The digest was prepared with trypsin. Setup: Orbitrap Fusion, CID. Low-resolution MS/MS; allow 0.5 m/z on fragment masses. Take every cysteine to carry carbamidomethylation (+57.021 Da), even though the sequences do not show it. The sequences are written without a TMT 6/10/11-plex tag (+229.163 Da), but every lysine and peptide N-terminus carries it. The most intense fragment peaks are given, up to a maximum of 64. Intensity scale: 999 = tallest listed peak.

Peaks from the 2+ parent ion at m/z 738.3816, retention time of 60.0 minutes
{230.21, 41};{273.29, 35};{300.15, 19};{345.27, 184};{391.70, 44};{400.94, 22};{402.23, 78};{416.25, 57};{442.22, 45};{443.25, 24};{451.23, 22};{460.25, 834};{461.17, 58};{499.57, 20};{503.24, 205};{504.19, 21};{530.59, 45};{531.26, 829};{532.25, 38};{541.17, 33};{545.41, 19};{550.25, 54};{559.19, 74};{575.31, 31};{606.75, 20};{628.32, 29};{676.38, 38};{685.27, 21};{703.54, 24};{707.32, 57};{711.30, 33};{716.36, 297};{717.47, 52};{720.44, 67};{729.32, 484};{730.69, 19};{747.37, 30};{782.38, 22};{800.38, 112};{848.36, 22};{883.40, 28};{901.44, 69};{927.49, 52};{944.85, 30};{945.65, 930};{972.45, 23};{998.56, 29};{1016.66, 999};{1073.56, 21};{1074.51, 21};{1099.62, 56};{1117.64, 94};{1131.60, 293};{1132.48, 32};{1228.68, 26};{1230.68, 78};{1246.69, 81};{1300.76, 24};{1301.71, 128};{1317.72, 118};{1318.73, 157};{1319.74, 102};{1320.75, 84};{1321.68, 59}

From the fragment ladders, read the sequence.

Precursor at m/z 738.3816 and 2+, hence neutral mass 1474.749 Da.

We read the y series from the C-terminus, starting from water plus a proton (19.018):
y(n) 460.25: +441.23 = residues left unassigned
y(n) 575.31: +115.06 = D
y(n) 676.38: +101.07 = T
y(n) 747.37: +70.99 = A
y(n) 945.65: +198.28 = a gap that may be P + T, or V + V (this step gives no order)
y(n) 1074.51: +128.86 = E
y(n) 1131.60: +57.09 = G
What is left from the last y ion to MH+: 344.16 = D with the terminal +229.16

b ladder from the N-terminus, baseline proton = 1.007:
b1 345.27: +344.26 = D with the terminal +229.16
b2 402.23: +56.96 = G
b3 531.26: +129.03 = E
b4 628.32: +97.06 = P
b6 800.38: +172.06 = a gap that may be A + T, or D + G (this step gives no order)
b7 901.44: +101.06 = T
b8 1016.66: +115.22 = D
b9 1117.64: +100.98 = T
b10 1230.68: +113.04 = L/I
b11 1301.71: +71.03 = A
Subtract the last b ion from the whole peptide (MH+, less water): 156.04 = R

Given the precursor mass, the b ion at 628.32 and the y ion at 747.37 break bonds that are 101.07 apart: T

Answer: the peptide is DGEPTATDTLAR, with calculated mass 1474.747 Da. The mass differences alone cannot distinguish L from I.

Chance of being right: 0.99
Interpreted peaks: y4 460.25, y5 575.31, y6 676.38, y7 747.37, y9 945.65, y10 1074.51, y11 1131.60, b1 345.27, b2 402.23, b3 531.26, b4 628.32, b6 800.38, b7 901.44, b8 1016.66, b9 1117.64, b10 1230.68, b11 1301.71, y4-H2O 442.22, y9-H2O 927.49, b5-H2O 711.30, b6-H2O 782.38, b7-H2O 883.40, b8-H2O 998.56, b9-H2O 1099.62, a3 503.24, y4 13C 461.17, b3 13C 532.25, y11 13C 1132.48